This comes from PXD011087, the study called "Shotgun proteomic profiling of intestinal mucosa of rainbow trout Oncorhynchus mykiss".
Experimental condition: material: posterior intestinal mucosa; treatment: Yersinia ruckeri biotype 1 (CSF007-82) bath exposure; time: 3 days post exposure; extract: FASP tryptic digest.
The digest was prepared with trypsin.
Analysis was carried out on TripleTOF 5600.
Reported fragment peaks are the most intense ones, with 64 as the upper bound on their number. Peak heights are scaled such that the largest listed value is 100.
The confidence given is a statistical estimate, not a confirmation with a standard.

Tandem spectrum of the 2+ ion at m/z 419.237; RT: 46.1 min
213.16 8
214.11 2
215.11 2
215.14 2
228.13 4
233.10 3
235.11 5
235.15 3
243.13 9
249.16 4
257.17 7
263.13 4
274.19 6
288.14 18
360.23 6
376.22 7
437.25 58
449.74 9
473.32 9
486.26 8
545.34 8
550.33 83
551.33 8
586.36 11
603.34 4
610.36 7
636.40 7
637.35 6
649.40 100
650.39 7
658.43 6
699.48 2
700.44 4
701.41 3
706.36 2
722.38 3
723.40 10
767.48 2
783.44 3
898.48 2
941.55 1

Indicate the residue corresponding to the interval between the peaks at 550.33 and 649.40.
Gap 99.07: valine (V), residue mass 99.07.

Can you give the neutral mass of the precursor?
It comes to 836.459 Da, via (m/z − 1.00728) × 2.

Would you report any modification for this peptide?
None to report.

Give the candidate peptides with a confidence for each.
* GMVLYVR, 99%

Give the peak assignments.
257.17 -> y2-NH3, 274.19 -> y2, 288.14 -> b3, 376.22 -> internal VLY, 437.25 -> y3, 550.33 -> y4, 649.40 -> y5

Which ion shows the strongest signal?
The signal at m/z 649.40 is annotated y5: the last 5 residues (VLYVR), charge 1+.

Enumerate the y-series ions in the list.
y2, y3, y4 and y5.

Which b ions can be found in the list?
b3.